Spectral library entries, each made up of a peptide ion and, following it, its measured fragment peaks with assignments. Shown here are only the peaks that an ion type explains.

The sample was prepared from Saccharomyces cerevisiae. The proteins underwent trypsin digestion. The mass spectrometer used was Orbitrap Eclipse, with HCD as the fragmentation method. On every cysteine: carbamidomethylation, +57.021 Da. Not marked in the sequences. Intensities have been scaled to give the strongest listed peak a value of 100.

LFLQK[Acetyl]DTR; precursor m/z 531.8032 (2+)
120.081	13	imm(F)
126.092	100	imm(K(ac)-NH3)
143.118	14	imm(K(ac))
158.093	6	y1-NH3
175.120	52	y1
233.166	23	a2
261.161	14	b2
276.168	14	y2
561.301	12	y4
689.360	20	y5
802.444	39	y6
949.511	8	y7
Certainty: 0.99

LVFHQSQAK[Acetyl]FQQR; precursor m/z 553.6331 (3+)
175.119	22	y1
185.165	39	a2
213.160	13	b2
242.150	5	int. AK[Acetyl]
257.140	5	int. FH-CO
266.125	6	int. HQ
285.136	28	int. FH
286.152	5	y2-NH3
303.178	12	y2
413.195	13	int. FHQ
414.209	5	y3-NH3
431.237	31	y3
469.292	5	a4
497.288	8	b4
561.280	9	y4-NH3
578.306	100	y4
625.348	11	b5
641.821	5	y10-NH3 2+
650.334	14	y10 2+
694.365	13	b6-H2O
712.380	9	b6
715.354	7	y11-NH3 2+
715.856	8	y11-NH3 2+ iso1
723.867	17	y11 2+
748.411	41	y5
773.400	7	y12 2+
819.449	41	y6
840.439	11	b7
911.476	20	b8
947.513	5	y7
1017.513	6	y8-NH3
1034.540	15	y8
1081.582	5	b9
1145.573	9	y9-NH3
1162.598	20	y9
Certainty: 0.99

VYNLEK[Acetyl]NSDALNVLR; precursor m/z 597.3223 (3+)
175.120	27	y1
200.140	13	int. NL-CO
202.083	5	int. NS
203.066	5	int. SD
215.140	4	int. LE-CO
228.135	15	int. NL
235.145	56	a2
243.135	11	int. LE
245.132	4	b2-H2O
263.140	22	b2
271.177	7	y2-NH3
278.115	11	int. YN
282.146	11	int. EK[Acetyl]-H2O
285.157	12	int. K[Acetyl]N
288.204	20	y2
300.156	11	int. EK[Acetyl]
357.177	8	int. NLE
377.183	32	b3
387.272	23	y3
391.198	5	int. YNL
396.189	5	int. EK[Acetyl]N-H2O
413.240	7	int. LEK[Acetyl]
414.200	5	int. EK[Acetyl]N
462.273	4	a4
484.285	11	y4-NH3
487.216	5	int. K[Acetyl]NSD
490.267	11	b4
501.316	100	y4
520.241	5	int. YNLE
527.284	9	int. NLEK[Acetyl]
614.400	60	y5
619.310	11	b5
685.436	65	y6
789.413	7	b6
800.464	46	y7
869.484	6	y8-H2O
887.495	29	y8
983.529	9	y9-H2O
984.516	15	y9-NH3
1001.538	28	y9
1154.626	5	y10-NH3
1171.643	9	y10
1283.667	4	y11-NH3
Certainty: 0.99

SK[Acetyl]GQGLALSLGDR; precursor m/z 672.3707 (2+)
126.091	40	imm(K(ac)-NH3)
171.113	1	int. GL
175.119	9	y1
186.088	2	int. GQ
228.135	2	int. K[Acetyl]G
240.135	4	b2-H2O
243.109	2	int. GQG
258.146	37	b2
297.157	3	b3-H2O
299.173	2	int. QGL
315.167	14	b3
347.168	9	y3
356.194	3	int. K[Acetyl]GQ
425.216	1	b4-H2O
443.226	5	b4
460.253	6	y4
482.237	3	b5-H2O
500.248	2	b5
547.285	24	y5
585.337	2	a6
595.322	3	b6-H2O
596.310	1	b6-NH3
613.332	2	b6
660.369	20	y6
663.365	3	precursor-H2O 2+
666.359	2	b7-H2O
684.369	2	b7
731.406	38	y7
844.490	12	y8
901.512	51	y9
1012.547	4	y10-NH3
1029.571	15	y10
1068.581	3	y11-H2O
1069.567	11	y11-NH3
1086.592	100	y11
Certainty: 0.99

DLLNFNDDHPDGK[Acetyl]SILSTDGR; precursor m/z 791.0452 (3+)
175.120	5	y1
201.124	100	a2
228.135	10	int. LN
229.119	50	b2
232.141	33	y2
253.094	3	int. DH
342.203	12	b3
347.168	3	y3
448.216	9	y4
456.247	5	b4
482.164	4	int. NDDH
535.249	31	y5
603.316	4	b5
644.332	7	y12 2+
648.332	30	y6
703.857	4	y13-H2O 2+
712.861	11	y13 2+
761.417	9	y7
770.374	9	y14 2+
827.888	7	y15 2+
828.384	8	y15 2+ iso1
848.448	19	y8
876.401	7	y16-NH3 2+
884.909	26	y16 2+
949.440	6	y17-H2O 2+
958.443	36	y17 2+
1006.462	6	y18-H2O 2+
1006.956	21	y18-NH3 2+
1015.466	54	y18 2+
1063.498	9	y19-NH3 2+
1072.006	20	y19 2+
1075.575	18	y10
1190.602	9	y11
1269.649	3	y12-H2O
1287.656	74	y12
1424.708	4	y13
Certainty: 0.99

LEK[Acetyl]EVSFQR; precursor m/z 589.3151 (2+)
120.081	9	imm(F)
126.091	100	imm(K(ac)-NH3)
143.118	16	imm(K(ac))
175.119	37	y1
215.140	30	a2
243.134	11	b2
303.179	23	y2
395.230	15	b3-H2O
413.241	12	b3
468.252	9	y7 2+
537.280	23	y4
636.348	28	y5
935.498	30	y7
Certainty: 0.99